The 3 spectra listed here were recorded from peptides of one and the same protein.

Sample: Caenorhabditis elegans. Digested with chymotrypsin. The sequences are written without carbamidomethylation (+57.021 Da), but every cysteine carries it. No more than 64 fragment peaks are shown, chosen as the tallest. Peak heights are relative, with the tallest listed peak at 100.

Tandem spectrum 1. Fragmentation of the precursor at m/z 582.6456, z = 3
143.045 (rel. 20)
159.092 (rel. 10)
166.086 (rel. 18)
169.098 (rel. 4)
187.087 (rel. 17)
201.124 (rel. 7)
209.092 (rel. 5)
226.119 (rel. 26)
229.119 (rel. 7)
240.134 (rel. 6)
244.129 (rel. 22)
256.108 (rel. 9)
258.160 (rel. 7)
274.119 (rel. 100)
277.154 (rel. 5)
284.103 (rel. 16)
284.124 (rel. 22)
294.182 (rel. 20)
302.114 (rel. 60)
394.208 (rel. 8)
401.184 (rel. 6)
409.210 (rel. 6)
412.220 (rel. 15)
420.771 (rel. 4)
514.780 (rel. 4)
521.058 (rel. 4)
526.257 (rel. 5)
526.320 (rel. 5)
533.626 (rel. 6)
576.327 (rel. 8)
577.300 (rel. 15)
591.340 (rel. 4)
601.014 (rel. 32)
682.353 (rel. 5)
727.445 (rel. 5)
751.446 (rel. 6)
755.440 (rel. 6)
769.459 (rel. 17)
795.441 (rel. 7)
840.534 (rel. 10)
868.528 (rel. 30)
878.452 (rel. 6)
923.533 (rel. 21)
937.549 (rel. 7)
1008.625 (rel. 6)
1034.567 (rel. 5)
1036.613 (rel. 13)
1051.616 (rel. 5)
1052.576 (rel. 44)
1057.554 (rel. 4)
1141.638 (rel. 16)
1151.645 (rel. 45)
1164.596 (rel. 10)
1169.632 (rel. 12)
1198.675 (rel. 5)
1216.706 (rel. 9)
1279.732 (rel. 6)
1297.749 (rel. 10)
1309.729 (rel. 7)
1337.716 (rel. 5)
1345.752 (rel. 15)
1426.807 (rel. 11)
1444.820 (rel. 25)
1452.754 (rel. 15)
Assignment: DWVEKLRELPADKF (0.99)
Fragment matches:
W immonium 159.092
y1 166.086
a2 274.119
y2-NH3 277.154
b2-H2O 284.103
internal PAD 284.124
y2 294.182
b2 302.114
b3 401.184
y3 409.210
internal PADK 412.220
y5 577.300
a9 1141.638
b9 1169.632
y10 1216.706
a11 1309.729
b11 1337.716
y11 1345.752
y12-H2O 1426.807
y12 1444.820
b12 1452.754

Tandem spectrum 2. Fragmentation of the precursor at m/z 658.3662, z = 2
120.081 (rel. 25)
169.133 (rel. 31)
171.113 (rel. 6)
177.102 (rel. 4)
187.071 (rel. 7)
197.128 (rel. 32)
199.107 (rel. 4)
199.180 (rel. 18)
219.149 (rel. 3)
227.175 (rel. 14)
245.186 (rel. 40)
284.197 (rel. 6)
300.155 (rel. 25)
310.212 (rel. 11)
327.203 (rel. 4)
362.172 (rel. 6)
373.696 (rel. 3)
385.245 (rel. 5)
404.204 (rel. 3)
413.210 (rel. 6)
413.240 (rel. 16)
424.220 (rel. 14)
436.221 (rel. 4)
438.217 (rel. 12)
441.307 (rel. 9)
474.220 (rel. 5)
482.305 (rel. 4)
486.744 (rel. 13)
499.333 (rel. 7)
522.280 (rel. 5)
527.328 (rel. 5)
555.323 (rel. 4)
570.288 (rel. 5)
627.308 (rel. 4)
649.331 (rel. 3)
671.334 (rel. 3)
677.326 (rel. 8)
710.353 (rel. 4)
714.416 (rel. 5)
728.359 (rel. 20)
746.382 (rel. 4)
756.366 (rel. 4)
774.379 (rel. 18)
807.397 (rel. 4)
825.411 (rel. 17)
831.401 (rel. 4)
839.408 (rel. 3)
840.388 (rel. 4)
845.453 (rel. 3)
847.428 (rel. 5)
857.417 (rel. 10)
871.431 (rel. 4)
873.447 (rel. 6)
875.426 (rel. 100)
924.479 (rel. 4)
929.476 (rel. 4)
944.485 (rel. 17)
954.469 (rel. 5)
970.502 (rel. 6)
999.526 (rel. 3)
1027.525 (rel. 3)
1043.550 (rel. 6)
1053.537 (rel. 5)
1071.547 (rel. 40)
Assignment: TPKNETGFPVIL (0.99)
Fragment matches:
F immonium 120.081
internal PV-CO 169.133
a2 171.113
internal PV 197.128
b2 199.107
y2-H2O 227.175
y2 245.186
internal PVI 310.212
b3 327.203
b4-NH3 424.220
b8^2 438.217
y4 441.307
b9^2 486.744
b5 570.288
internal PKNETG 627.308
b6 671.334
b7-H2O 710.353
b7 728.359
a8 847.428
b8-H2O 857.417
b8 875.426
b9-H2O 954.469
a10 1043.550
b10-H2O 1053.537
b10 1071.547

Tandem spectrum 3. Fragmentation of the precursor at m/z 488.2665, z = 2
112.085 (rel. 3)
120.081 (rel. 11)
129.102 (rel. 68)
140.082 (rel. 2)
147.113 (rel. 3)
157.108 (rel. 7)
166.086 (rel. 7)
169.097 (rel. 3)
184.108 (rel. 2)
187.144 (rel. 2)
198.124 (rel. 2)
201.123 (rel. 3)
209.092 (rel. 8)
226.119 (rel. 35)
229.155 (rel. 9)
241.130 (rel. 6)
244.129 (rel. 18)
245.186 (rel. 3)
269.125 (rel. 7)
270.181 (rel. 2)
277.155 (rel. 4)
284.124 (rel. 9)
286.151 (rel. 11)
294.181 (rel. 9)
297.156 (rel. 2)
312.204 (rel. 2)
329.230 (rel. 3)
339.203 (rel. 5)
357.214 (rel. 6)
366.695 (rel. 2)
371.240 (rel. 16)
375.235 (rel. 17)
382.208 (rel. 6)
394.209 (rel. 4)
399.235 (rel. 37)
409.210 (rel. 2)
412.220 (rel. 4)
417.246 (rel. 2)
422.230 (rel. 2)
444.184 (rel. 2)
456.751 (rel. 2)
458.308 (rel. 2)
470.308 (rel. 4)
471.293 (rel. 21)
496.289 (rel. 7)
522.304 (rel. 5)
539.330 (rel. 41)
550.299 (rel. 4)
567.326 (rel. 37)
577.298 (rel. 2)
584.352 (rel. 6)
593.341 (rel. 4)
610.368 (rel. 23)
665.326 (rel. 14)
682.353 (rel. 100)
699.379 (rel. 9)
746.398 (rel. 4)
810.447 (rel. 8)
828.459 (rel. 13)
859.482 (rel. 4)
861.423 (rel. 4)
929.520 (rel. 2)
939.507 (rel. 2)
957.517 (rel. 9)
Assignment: RELPADKF (0.99)
Fragment matches:
F immonium 120.081
y1 166.086
internal PA 169.097
internal DK 244.129
b2-NH3 269.125
y2-NH3 277.155
internal PAD 284.124
b2 286.151
y2 294.181
a3 371.240
b3-NH3 382.208
b3 399.235
y3 409.210
internal PADK 412.220
b4 496.289
a5 539.330
b5-NH3 550.299
b5 567.326
y5 577.298
b6-NH3 665.326
b6 682.353
b7 810.447

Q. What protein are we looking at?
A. Carboxylesterase type B domain-containing protein (cest-25, Q9BL43).

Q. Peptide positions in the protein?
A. TPKNETGFPVIL (108-119), DWVEKLRELPADKF (266-279), RELPADKF (272-279).

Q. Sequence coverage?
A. 26 of 550 amino acid residues (5%).